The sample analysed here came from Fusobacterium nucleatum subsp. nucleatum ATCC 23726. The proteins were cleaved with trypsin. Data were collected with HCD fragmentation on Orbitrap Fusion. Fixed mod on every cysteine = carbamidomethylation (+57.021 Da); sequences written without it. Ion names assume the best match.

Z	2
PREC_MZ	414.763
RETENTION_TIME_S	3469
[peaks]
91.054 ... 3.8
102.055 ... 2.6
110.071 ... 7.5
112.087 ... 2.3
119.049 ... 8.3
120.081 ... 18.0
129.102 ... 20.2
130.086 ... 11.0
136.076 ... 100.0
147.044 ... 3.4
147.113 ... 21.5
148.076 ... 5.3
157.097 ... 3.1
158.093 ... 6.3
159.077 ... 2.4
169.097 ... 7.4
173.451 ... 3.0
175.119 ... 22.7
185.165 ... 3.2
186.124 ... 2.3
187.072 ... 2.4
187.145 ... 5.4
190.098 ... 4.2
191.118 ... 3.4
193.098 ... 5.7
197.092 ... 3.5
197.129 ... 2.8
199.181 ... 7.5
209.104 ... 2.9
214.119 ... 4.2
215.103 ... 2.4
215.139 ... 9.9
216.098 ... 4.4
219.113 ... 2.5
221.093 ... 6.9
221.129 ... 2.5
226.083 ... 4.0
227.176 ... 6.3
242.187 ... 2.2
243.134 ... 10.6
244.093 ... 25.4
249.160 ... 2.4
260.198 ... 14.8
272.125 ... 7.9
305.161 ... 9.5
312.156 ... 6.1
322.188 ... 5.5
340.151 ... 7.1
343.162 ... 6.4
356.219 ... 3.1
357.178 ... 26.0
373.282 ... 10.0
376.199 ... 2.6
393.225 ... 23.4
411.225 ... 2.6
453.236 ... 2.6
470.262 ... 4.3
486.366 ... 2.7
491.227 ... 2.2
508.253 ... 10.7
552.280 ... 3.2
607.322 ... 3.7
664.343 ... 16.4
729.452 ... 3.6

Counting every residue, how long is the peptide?
Length: 7 residues.

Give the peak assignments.
147.113,y1 +K
260.198,y2 +L
373.282,y3 +L
486.366,y4 +I
729.452,y6 +NE
214.119,b2 +VN
343.162,b3 +E
129.102,y1-H2O
130.086,y1-NH3
242.187,y2-H2O
197.092,b2-NH3
186.124,a2
102.055,E immonium

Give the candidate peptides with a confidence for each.
VNEILLK
Reliability: very high, 99%
Other contenders: none in contention

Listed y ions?
y1, y2, y3, y4 and y6.